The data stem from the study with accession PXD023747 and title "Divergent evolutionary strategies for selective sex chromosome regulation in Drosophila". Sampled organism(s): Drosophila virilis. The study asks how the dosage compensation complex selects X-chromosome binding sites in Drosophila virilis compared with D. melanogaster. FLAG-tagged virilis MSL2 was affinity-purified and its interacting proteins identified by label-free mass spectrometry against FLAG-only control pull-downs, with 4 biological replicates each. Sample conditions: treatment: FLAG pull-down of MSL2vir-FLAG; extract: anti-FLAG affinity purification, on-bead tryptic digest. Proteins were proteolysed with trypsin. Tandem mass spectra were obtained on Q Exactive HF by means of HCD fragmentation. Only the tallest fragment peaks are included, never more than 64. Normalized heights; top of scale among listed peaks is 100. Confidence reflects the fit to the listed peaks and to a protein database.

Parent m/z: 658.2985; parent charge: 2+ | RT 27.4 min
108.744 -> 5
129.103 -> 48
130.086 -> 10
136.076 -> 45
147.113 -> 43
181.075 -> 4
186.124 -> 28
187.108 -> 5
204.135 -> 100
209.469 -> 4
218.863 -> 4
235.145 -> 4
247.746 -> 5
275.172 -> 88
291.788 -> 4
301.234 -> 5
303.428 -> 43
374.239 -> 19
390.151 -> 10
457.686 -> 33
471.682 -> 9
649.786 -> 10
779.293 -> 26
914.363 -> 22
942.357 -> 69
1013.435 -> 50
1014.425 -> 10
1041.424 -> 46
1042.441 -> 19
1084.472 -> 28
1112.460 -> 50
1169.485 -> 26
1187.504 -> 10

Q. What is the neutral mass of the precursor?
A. Result 1314.582 Da; calc: (m/z − 1.00728) × 2.

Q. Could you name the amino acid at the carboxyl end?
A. That is lysine (K).

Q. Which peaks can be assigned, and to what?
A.
  147.113 y1
  204.135 y2
  275.172 y3
  374.239 y4
  779.293 b6
  390.151 b6++
  942.357 b7
  471.682 b7++
  1041.424 b8
  1112.460 b9
  1169.485 b10
  129.103 y1-H2O
  130.086 y1-NH3
  186.124 y2-H2O
  187.108 y2-NH3
  914.363 a7
  1013.435 a8
  1084.472 a9
  649.786 precursor-NH3++
  136.076 Y immonium

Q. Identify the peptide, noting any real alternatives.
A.
* NSRC[Carbamidomethyl]TC[Carbamidomethyl]YVAGK	99%

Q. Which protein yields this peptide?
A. Msl-2, isoform A (Dvir\msl-2, B4LSG7), residues 538 to 548; it is shared, with other genes numbering 1.